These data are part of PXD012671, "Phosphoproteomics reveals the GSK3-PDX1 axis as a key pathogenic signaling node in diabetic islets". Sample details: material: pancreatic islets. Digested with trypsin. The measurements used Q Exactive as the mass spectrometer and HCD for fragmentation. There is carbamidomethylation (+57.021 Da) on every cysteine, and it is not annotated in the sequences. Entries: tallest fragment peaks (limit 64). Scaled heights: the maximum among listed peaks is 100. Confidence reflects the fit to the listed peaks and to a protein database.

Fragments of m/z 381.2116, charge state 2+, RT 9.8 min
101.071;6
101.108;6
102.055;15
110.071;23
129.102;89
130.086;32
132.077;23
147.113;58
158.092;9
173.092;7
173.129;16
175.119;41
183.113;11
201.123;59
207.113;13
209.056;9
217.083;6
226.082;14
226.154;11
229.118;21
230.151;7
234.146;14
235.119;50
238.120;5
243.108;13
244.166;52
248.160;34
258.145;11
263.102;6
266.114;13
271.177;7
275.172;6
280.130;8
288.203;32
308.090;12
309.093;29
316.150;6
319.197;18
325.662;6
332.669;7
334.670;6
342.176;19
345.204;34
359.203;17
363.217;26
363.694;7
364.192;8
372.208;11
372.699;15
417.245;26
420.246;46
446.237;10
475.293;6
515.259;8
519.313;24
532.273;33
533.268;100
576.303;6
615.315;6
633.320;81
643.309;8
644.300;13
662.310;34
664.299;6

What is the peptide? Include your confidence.
NQVTATK
Posterior probability: 0.99
Could also be: n/a

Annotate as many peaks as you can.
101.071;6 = Imm-Q
101.108;6 = Imm-K
102.055;15 = none
110.071;23 = none
129.102;89 = y1-H2O
130.086;32 = y1-NH3
132.077;23 = none
147.113;58 = y1
158.092;9 = none
173.092;7 = none
173.129;16 = none
175.119;41 = none
183.113;11 = none
201.123;59 = none
207.113;13 = none
209.056;9 = none
217.083;6 = none
226.082;14 = b2-NH3
226.154;11 = none
229.118;21 = none
230.151;7 = y2-H2O
234.146;14 = none
235.119;50 = none
238.120;5 = none
243.108;13 = b2
244.166;52 = none
248.160;34 = y2
258.145;11 = none
263.102;6 = none
266.114;13 = none
271.177;7 = none
275.172;6 = none
280.130;8 = none
288.203;32 = none
308.090;12 = none
309.093;29 = none
316.150;6 = none
319.197;18 = y3
325.662;6 = none
332.669;7 = none
334.670;6 = none
342.176;19 = b3
345.204;34 = none
359.203;17 = none
363.217;26 = none
363.694;7 = none
364.192;8 = none
372.208;11 = precursor-H2O++
372.699;15 = precursor-NH3++
417.245;26 = none
420.246;46 = y4
446.237;10 = none
475.293;6 = none
515.259;8 = none
519.313;24 = y5
532.273;33 = none
533.268;100 = none
576.303;6 = none
615.315;6 = b6
633.320;81 = none
643.309;8 = none
644.300;13 = none
662.310;34 = none
664.299;6 = none

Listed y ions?
y1, y2, y3, y4 and y5.